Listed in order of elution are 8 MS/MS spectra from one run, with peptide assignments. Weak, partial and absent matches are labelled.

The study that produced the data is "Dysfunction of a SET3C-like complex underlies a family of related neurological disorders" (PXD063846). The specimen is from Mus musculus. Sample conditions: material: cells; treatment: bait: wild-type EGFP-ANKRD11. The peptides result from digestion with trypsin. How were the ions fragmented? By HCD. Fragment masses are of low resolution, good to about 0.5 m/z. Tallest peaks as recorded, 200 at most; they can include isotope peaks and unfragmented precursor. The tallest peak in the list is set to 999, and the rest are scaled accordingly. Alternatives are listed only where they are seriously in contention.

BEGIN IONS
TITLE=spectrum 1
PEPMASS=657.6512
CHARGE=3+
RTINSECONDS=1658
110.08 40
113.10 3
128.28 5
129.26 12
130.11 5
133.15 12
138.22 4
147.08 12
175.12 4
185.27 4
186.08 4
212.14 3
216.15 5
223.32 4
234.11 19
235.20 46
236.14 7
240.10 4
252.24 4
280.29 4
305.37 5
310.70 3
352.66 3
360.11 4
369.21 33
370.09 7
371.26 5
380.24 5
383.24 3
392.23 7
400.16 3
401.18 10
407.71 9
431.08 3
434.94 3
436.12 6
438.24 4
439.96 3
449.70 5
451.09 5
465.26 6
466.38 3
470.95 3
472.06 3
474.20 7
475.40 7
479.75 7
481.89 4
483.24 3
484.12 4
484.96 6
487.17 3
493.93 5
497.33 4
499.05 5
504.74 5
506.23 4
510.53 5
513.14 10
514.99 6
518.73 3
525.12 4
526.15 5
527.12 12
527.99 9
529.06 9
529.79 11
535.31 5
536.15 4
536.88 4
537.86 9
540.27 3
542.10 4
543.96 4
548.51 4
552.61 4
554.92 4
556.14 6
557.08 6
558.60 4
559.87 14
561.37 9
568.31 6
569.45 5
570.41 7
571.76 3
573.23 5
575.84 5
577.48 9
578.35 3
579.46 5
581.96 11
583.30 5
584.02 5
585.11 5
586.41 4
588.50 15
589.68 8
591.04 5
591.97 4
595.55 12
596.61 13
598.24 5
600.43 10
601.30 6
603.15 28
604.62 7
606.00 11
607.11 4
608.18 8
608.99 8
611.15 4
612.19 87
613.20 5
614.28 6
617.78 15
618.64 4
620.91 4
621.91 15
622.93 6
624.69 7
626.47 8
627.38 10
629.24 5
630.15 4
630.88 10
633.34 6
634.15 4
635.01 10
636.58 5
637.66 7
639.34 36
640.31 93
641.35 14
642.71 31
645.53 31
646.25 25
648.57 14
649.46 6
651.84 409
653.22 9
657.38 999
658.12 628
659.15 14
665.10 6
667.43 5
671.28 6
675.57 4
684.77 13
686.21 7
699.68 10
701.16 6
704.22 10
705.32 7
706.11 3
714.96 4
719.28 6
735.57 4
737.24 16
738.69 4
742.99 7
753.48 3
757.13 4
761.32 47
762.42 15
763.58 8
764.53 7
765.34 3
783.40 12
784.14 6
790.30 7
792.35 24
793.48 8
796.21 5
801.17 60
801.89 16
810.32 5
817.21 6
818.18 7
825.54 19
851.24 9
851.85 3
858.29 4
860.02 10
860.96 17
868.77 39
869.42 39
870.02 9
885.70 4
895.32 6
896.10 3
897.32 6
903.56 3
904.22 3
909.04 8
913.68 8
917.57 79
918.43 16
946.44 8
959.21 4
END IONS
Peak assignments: 651.84 precursor-H2O(3+); 612.19 y17(3+); 917.57 y17(2+); 761.32 y8; 235.20 b2; 110.08 immonium H; 868.77 y16(2+); 369.21 b7(2+); 234.11 y2; 737.24 b7; 762.42 y8 13C; 617.78 y11(2+); 684.77 b12(2+); 147.08 y1; 704.22 y7; 513.14 b9(2+); 537.86 y10(2+); 946.44 y9
Top candidate: HPSQSTVC(cam)QK(cam)GTPNSASK
Reliability: favoured

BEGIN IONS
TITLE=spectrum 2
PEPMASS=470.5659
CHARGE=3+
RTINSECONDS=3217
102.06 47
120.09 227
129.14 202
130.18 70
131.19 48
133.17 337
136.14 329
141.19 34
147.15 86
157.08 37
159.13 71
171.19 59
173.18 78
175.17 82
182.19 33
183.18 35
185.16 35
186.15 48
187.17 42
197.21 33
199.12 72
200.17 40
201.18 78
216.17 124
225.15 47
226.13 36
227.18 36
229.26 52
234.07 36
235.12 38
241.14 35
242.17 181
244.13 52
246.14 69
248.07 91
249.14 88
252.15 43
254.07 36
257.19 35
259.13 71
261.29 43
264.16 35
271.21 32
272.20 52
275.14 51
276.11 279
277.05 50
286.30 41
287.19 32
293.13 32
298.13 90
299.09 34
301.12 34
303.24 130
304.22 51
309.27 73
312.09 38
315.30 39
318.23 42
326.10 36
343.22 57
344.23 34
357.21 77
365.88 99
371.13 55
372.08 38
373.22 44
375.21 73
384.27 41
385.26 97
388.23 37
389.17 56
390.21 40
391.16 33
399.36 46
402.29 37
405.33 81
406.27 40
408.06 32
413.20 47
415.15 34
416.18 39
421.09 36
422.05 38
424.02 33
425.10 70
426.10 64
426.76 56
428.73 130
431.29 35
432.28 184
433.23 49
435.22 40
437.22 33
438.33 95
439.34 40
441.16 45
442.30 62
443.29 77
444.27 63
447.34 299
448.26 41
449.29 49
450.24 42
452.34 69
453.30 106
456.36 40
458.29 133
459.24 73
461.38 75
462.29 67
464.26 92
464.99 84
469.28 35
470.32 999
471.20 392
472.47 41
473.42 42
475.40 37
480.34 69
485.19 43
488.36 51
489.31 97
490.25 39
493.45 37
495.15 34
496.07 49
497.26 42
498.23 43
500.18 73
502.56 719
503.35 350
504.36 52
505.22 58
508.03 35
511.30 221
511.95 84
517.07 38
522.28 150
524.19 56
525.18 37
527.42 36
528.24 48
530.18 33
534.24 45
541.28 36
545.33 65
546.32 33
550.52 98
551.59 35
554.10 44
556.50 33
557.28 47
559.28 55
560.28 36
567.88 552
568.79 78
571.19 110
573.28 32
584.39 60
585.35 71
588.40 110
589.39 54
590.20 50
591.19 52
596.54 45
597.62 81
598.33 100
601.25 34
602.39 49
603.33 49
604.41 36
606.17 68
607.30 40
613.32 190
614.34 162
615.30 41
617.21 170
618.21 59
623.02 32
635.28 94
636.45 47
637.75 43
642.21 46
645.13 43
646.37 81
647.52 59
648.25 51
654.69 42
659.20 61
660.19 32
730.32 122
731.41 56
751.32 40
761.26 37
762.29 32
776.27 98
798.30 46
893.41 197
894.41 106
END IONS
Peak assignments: 567.88 y8(2+); 136.14 immonium Y; 447.34 y6(2+); 276.11 b2; 511.30 y7(2+); 893.41 y6; 432.28 y3; 617.21 y4; 303.24 y2; 730.32 y5; 894.41 y6 13C; 365.88 y5(2+); 248.07 a2; 175.17 y1; 500.18 b4-NH3; 618.21 y4 13C; 389.17 b3; 731.41 y5 13C; 433.23 y3 13C
Top candidate: DC(cam)IQYIK(cam)EQR
Reliability: favoured
Not ruled out: DC(cam)IQYIKE(cam)QR, outside chance
Source protein: Structural maintenance of chromosomes protein 1A (Smc1a, Q9CU62)

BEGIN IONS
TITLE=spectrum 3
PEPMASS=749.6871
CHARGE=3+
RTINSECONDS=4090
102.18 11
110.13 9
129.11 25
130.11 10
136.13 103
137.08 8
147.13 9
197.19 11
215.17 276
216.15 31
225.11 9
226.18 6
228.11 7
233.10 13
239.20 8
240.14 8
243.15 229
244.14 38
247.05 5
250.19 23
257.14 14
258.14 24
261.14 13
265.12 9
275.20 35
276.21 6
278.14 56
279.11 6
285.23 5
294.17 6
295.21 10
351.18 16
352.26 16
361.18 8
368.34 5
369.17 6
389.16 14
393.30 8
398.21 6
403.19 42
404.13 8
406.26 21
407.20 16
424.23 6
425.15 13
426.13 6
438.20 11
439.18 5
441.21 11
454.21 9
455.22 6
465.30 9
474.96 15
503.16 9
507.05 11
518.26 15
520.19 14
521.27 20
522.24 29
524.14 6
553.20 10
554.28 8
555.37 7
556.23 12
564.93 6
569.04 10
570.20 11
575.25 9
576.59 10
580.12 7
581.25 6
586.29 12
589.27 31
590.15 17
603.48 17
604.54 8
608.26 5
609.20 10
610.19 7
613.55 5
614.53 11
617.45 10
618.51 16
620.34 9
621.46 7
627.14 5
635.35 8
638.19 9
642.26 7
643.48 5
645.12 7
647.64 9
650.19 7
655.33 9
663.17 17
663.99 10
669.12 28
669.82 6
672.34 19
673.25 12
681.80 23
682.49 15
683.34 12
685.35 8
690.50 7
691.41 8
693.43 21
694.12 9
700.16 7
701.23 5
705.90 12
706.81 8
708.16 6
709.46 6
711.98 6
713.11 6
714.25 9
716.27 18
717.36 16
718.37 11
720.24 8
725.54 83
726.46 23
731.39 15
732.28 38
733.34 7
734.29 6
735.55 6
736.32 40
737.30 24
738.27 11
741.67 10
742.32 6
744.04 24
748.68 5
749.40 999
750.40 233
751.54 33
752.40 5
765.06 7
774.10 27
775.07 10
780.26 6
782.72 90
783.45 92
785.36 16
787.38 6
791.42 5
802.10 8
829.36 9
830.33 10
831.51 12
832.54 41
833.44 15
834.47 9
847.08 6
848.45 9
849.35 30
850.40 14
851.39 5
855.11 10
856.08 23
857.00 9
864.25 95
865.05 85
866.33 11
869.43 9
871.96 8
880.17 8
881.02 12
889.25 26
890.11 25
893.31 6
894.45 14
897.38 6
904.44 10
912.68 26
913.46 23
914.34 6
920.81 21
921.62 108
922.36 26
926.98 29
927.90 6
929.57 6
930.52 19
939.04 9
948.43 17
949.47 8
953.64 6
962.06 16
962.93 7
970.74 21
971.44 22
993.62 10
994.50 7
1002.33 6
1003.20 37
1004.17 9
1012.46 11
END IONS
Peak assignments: 215.17 a2; 243.15 b2; 921.62 y15(2+); 136.13 immonium Y; 864.25 y14(2+); 782.72 y13(2+); 403.19 y3; 736.32 y6; 1003.20 y16(2+); 275.20 y2; 589.27 y5; 849.35 y7; 522.24 y13(3+); 669.12 y16(3+); 737.30 y6 13C; 258.14 y2-NH3; 518.26 y4; 850.40 y7 13C; 520.19 b4; 1012.46 y8; 147.13 y1; 404.13 y3 13C
Top candidate: LEYNYNSHN(deam)VYIM(ox)ADKQK
Reliability: uncertain
Not ruled out: LEYNYN(deam)SHNVYIM(ox)ADKQK, uncertain; LEYN(deam)YNSHNVYIM(ox)ADKQK, outside chance
Source protein: Green fluorescent protein (GFP, P42212)

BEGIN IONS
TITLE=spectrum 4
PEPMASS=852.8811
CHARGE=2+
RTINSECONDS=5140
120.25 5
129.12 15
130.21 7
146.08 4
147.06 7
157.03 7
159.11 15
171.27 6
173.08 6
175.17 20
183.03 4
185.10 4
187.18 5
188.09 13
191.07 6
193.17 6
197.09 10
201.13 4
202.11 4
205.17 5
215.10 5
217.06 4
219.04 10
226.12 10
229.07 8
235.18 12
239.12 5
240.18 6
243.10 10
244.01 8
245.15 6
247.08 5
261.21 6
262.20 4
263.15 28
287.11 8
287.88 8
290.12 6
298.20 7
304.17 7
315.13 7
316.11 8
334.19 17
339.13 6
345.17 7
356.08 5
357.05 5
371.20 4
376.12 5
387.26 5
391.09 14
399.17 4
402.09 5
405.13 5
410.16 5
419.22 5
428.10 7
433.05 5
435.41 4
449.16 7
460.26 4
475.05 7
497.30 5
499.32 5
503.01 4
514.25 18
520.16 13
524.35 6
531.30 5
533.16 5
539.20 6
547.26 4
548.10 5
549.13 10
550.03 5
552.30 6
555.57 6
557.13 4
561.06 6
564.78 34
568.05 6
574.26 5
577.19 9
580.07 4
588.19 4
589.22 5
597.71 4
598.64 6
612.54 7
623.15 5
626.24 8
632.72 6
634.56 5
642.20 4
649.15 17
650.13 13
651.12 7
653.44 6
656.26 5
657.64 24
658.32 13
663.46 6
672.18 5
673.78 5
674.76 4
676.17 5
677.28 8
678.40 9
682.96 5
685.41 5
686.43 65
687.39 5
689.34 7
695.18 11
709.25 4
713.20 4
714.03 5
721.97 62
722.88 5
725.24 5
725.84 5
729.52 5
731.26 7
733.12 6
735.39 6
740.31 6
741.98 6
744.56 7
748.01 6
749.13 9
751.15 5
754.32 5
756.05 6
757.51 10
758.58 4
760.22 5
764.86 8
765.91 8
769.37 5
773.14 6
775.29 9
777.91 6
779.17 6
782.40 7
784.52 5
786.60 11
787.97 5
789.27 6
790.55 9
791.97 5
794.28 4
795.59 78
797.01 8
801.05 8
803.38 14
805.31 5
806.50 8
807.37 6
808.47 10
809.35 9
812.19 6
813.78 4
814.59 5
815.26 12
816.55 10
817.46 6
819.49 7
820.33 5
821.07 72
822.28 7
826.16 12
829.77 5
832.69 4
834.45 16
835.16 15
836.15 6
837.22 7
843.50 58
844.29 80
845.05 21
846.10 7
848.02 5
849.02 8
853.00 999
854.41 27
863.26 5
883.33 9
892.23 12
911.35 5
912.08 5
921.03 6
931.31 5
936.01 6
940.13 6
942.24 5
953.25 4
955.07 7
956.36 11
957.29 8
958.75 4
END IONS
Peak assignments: 844.29 precursor-H2O(2+); 795.59 y13(2+); 686.43 y11(2+); 721.97 y12(2+); 843.50 y6; 564.78 y9(2+); 263.15 b2; 175.17 y1; 334.19 b3; 159.11 immonium W; 391.09 b4; 520.16 y4; 235.18 a2; 956.36 y7; 577.19 b5; 678.40 b6; 316.11 b3-H2O; 957.29 y7 13C; 731.26 b7-H2O; 449.16 y3
Top candidate: DFAGWTALH(cam)EAC(cam)NR
Reliability: favoured

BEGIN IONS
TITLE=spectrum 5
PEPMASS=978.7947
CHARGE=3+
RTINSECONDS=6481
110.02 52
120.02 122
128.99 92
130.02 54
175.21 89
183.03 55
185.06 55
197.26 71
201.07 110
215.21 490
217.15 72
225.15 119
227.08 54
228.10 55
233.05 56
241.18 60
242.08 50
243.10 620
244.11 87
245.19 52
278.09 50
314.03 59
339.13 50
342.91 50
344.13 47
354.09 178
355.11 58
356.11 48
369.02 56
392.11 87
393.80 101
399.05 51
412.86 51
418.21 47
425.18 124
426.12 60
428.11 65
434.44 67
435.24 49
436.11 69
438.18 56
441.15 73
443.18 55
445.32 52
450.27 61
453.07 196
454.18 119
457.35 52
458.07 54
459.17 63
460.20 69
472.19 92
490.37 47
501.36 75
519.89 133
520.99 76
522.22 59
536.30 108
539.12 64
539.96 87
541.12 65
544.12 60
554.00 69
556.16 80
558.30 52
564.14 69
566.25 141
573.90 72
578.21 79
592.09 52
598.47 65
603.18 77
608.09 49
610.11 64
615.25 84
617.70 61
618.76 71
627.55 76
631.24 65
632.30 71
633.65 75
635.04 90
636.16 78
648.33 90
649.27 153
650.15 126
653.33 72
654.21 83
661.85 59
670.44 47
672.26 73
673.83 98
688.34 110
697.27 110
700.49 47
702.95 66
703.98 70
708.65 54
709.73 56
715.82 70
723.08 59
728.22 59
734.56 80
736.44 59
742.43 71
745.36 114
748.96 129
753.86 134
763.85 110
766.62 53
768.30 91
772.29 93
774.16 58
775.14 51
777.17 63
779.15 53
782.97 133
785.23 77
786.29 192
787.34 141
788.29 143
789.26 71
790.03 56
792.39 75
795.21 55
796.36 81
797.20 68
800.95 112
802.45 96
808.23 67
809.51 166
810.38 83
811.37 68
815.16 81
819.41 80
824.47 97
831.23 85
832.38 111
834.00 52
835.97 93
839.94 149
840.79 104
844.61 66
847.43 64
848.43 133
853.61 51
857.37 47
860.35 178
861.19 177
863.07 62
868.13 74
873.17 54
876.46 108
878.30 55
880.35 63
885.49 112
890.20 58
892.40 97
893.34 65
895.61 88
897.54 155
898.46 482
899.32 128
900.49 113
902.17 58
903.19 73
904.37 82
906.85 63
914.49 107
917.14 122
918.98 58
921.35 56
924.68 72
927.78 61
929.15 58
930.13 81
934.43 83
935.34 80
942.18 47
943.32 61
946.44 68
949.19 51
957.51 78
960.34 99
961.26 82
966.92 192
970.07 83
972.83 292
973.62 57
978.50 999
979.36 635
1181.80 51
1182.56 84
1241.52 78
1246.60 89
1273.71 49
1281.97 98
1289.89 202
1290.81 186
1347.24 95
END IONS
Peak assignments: 243.10 b2; 215.21 a2; 898.46 y24(3+); 972.83 precursor-H2O(3+); 1289.89 y23(2+); 786.29 y6; 649.27 y5; 782.97 y13(2+); 425.18 b4-H2O; 120.02 immonium F; 225.15 b2-H2O or y3(2+); 914.49 b9; 768.30 y6-H2O; 1246.60 y22(2+); 904.37 y15(2+); 443.18 b4; 110.02 immonium H
Top candidate: ELISEGADVNVKDFAGW(diox)TALHEAC(cam)NR
Reliability: favoured

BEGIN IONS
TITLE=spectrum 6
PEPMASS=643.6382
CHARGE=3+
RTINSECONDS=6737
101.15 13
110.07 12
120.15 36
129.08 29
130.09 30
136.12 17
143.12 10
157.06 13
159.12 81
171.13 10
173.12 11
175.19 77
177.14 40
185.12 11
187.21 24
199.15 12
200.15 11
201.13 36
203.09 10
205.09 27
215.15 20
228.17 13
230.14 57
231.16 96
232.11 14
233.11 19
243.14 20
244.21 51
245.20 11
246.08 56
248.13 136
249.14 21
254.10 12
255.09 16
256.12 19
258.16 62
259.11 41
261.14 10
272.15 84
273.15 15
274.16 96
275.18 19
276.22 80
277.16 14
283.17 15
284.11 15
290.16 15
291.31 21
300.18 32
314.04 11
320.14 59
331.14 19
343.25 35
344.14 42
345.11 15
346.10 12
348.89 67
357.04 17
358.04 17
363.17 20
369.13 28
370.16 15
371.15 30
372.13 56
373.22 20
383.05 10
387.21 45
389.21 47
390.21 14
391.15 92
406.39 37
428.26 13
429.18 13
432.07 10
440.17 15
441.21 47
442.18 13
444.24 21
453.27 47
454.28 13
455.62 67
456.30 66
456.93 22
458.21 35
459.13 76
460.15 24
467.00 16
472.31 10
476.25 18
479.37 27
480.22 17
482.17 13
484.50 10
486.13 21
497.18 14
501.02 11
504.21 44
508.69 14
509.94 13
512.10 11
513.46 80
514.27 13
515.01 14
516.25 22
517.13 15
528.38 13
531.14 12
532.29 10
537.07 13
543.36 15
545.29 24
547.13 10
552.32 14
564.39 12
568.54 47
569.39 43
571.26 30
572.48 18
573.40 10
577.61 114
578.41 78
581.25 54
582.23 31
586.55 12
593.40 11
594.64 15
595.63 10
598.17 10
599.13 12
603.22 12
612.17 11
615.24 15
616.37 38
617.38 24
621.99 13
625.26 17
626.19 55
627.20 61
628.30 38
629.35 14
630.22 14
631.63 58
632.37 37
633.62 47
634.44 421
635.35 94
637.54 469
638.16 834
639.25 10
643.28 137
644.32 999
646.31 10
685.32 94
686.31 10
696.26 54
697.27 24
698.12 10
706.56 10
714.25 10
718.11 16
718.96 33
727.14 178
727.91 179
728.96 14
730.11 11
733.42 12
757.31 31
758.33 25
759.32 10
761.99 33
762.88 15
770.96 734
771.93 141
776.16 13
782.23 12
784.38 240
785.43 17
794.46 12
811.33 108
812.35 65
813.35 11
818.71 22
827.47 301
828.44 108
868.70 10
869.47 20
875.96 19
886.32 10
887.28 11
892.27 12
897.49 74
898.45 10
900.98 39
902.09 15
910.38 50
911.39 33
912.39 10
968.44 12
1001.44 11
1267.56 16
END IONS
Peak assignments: 770.96 y12(2+); 637.54 precursor-H2O(3+); 634.44 y10(2+); 827.47 y13(2+); 727.14 y11(2+); 248.13 a2; 577.61 y9(2+); 811.33 y6; 272.15 y2-H2O; 159.12 immonium W; 276.22 b2; 513.46 y8(2+); 175.19 y1; 459.13 b4-NH3; 455.62 y7(2+); 348.89 y5(2+); 812.35 y6 13C; 258.16 b2-H2O; 581.25 y4; 696.26 y5; 910.38 y7; 389.21 b3; 453.27 y3; 900.98 y14(2+); 120.15 immonium F; 458.21 b4-H2O; 911.39 y7 13C; 460.15 b4-NH3 13C; 697.27 y5 13C; 476.25 b4; 136.12 immonium Y; 390.21 b3 13C; 454.28 y3 13C
Top candidate: QFISWLQ(deam)DVDDKYDR
Reliability: probable
Molecular formula: C87H125N21O29; Precursor error: -1.3 ppm; Bond coverage: 13 of 14; Source protein: Ankyrin repeat domain-containing protein 11 (Ankrd11, E9Q4F7); Residues whose order the peaks leave open: Y13-D14

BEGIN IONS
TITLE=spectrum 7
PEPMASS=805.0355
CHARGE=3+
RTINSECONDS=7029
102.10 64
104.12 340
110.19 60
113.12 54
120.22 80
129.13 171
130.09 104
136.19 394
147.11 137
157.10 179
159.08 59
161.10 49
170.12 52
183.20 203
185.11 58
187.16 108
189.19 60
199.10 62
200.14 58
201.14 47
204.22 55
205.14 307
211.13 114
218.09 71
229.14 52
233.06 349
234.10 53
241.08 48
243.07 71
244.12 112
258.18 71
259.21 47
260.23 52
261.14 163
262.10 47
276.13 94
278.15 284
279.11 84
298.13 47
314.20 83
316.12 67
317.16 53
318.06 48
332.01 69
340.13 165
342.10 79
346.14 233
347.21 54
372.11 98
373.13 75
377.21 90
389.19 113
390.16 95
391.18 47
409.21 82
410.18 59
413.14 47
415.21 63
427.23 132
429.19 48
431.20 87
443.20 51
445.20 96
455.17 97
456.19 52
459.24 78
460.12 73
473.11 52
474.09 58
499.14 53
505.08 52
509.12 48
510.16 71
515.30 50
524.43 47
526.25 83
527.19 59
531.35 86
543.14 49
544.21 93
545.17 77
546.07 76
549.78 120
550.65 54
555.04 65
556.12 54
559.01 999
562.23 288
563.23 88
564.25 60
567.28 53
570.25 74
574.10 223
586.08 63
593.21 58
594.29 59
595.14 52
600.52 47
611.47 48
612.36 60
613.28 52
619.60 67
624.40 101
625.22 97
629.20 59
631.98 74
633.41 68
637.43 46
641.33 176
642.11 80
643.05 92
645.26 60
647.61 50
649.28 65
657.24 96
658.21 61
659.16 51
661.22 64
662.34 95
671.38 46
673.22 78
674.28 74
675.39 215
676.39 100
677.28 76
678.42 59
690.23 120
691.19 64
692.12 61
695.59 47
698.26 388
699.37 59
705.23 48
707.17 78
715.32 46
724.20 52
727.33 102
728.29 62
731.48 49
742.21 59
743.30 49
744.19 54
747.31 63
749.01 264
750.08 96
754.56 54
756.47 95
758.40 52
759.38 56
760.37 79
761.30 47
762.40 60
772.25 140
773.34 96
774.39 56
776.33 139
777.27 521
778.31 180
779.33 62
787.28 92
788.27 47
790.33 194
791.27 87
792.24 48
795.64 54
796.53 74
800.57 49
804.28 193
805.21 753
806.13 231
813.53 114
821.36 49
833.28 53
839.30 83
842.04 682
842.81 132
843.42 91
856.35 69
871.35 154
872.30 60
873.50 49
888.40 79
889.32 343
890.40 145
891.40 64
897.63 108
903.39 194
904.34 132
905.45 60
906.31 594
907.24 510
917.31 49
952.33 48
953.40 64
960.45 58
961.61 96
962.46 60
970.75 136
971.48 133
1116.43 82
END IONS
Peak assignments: 559.01 y10(2+); 906.31 y8; 777.27 y7; 136.19 immonium Y; 698.26 b12(2+); 233.06 b2; 889.32 b8; 104.12 immonium M; 205.14 a2; 562.23 y5; 346.14 b3; 790.33 b7; 778.31 y7 13C; 261.14 y2; 871.35 b8-H2O; 890.40 b8 13C; 147.11 y1; 690.23 y6; 389.19 y7(2+); 244.12 y2-NH3; 624.40 y11(2+); 372.11 y3-H2O; 390.16 y3; 544.21 y5-H2O; 563.23 y5 13C; 431.20 a4; 791.27 b7 13C; 1116.43 y10; 459.24 b4; 691.19 y6 13C; 661.22 b6; 872.30 b8-H2O 13C; 505.08 y4
Top candidate: TMLLDSEVYNMPLESQGDENK
Reliability: secure
Molecular formula: C101H161N25O39S2; Precursor error: +0.9 ppm; Bond coverage: 17 of 20; Source protein: Ankyrin repeat domain-containing protein 11 (Ankrd11, E9Q4F7); Residues whose order the peaks leave open: T1-M2, D5-S6, Y9-N10

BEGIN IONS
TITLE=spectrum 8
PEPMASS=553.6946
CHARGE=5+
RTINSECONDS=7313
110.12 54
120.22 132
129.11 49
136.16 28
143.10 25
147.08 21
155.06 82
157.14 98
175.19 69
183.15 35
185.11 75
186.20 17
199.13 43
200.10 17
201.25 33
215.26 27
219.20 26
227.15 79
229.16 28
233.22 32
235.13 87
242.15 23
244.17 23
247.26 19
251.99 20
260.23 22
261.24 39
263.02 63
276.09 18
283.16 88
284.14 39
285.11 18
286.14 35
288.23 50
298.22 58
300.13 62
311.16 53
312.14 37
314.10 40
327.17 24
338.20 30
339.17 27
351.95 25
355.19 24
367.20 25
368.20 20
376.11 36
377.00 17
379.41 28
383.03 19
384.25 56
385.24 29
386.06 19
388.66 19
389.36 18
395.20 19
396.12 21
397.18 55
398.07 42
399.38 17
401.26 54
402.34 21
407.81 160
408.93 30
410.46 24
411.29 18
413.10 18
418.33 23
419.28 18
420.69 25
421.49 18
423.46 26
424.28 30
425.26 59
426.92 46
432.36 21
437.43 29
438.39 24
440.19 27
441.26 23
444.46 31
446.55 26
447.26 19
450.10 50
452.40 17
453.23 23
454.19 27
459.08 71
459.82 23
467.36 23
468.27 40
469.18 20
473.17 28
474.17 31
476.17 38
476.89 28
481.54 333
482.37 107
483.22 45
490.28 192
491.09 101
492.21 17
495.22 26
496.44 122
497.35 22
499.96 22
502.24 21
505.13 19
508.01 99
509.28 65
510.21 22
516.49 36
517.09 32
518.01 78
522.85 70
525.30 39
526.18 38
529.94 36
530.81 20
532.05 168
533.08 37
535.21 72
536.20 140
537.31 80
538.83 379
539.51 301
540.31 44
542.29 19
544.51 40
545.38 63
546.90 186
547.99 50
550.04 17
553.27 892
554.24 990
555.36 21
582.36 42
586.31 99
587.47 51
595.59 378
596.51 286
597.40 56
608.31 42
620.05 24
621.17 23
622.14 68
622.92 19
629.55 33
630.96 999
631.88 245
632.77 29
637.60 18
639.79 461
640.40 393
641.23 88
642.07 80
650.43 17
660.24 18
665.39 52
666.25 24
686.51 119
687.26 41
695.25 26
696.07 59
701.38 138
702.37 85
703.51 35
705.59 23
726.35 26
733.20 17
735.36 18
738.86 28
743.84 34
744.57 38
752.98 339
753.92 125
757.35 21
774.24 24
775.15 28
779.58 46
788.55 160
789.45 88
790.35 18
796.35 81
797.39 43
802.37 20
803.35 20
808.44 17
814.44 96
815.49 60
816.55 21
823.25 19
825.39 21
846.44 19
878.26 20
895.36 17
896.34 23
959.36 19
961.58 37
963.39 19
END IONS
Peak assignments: 630.96 y10(2+) or b11-H2O(2+); 639.79 b11(2+); 538.83 y8(2+); 595.59 y9(2+); 752.98 b13(2+); 481.54 y7(2+); 490.28 b8(2+); 546.90 b9(2+); 788.55 b14(2+); 407.81 y6(2+); 701.38 y5; 120.22 immonium F; 496.44 y12(3+) or b13-H2O(3+); 586.31 y4; 157.14 y1-H2O; 814.44 y6; 175.19 y1; 815.49 y6 13C; 110.12 immonium H; 401.26 y3; 587.47 y4 13C; 288.23 y2; 402.34 y3 13C
Top candidate: FVHSENQHLVSPEALDFLDK(cam)LLR
Reliability: favoured